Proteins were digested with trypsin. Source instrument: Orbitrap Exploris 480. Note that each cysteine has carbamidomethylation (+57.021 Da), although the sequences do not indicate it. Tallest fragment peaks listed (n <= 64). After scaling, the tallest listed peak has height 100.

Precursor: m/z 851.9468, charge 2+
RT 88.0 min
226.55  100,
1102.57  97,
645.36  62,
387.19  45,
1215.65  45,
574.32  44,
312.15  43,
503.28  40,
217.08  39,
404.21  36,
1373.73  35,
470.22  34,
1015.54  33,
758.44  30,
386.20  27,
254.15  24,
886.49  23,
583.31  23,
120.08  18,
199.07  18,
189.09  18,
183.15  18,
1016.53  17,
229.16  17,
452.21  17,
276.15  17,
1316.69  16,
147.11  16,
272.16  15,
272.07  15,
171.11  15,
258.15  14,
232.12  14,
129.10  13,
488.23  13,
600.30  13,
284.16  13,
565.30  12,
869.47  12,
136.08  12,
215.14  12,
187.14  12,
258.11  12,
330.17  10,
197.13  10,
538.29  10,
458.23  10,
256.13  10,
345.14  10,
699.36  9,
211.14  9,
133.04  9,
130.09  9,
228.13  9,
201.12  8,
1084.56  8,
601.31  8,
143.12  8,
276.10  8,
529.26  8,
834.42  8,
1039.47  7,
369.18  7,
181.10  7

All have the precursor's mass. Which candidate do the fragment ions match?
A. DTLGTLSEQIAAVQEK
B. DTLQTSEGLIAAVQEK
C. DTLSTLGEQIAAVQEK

A - DTLGTLSEQIAAVQEK. The matched b and y ions number 18 for A, 11 for B and 12 for C.

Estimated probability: 0.99
Assignments:
m/z 129.10: y1-H2O
m/z 130.09: y1-NH3
m/z 143.12: int LG-CO
m/z 147.11: y1
m/z 171.11: int LG
m/z 187.14: int TL-CO
m/z 189.09: a2
m/z 197.13: int TL-H2O
m/z 199.07: b2-H2O
m/z 201.12: int LS
m/z 215.14: int TL
m/z 217.08: b2
m/z 228.13: int VQ
m/z 254.15: int TLG-H2O
m/z 258.11: int EQ
m/z 258.15: y2-H2O
m/z 272.16: int TLG
m/z 276.15: y2
m/z 312.15: b3-H2O
m/z 330.17: b3
m/z 345.14: int SEQ
m/z 369.18: b4-H2O
m/z 386.20: y3-H2O
m/z 387.19: b4
m/z 404.21: y3
m/z 458.23: int LSEQ
m/z 470.22: b5-H2O
m/z 488.23: b5
m/z 503.28: y4
m/z 574.32: y5
m/z 583.31: b6-H2O
m/z 601.31: b6
m/z 645.36: y6
m/z 758.44: y7
m/z 869.47: y8-NH3
m/z 886.49: y8
m/z 1015.54: y9
m/z 1084.56: y10-H2O
m/z 1102.57: y10
m/z 1215.65: y11
m/z 1316.69: y12
m/z 1373.73: y13